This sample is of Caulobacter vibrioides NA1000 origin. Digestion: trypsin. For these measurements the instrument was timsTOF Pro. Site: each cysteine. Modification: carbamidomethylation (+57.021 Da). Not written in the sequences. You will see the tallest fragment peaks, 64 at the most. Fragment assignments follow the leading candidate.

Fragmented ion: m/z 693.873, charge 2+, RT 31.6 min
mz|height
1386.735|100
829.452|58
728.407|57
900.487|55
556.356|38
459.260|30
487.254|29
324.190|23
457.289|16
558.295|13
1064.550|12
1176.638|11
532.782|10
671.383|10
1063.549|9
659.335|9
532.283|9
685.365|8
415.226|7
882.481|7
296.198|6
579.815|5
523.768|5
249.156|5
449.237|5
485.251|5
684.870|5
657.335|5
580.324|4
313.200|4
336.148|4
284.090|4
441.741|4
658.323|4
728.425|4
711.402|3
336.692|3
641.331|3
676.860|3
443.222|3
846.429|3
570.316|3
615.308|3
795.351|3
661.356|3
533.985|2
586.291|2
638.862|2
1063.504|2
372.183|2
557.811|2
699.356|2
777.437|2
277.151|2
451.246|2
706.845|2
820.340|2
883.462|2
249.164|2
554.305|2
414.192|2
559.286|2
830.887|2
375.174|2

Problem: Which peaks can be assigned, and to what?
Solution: 457.289 is y4; 556.356 is y5 +V; 671.383 is y6 +D; 728.407 is y7 +G; 829.452 is y8 +T; 415.226 is y8++; 900.487 is y9 +A; 1063.549 is y10 +Y; 532.283 is y10++; 1176.638 is y11 +L; 324.190 is b3 +(pyro)-QVL; 487.254 is b4 +Y; 558.295 is b5 +A; 659.335 is b6 +T; 882.481 is y9-H2O; 883.462 is y9-NH3; 441.741 is y9-H2O++; 523.768 is y10-NH3++; 579.815 is y11-H2O++; 641.331 is b6-H2O; 296.198 is a3; 459.260 is a4; 684.870 is p-H2O++; 685.365 is p-NH3++; 1386.735 is p; 313.200 is int VGR; 449.237 is int LYAT; 532.782 is y10++ M+1; 1064.550 is y10 M+1

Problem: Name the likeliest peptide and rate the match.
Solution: (pyro)-QVLYATGDVGRPK
Reliability: 0.99

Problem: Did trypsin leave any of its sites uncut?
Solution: None.

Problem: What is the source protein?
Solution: Molybdopterin-synthase adenylyltransferase (moeB, A0A0H3CDC0), residues 73 to 85.

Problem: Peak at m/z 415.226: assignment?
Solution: The signal at m/z 415.226 is annotated y8++: the last 8 residues (TGDVGRPK), charge 2+.

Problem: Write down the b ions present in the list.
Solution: b3, b4, b5 and b6.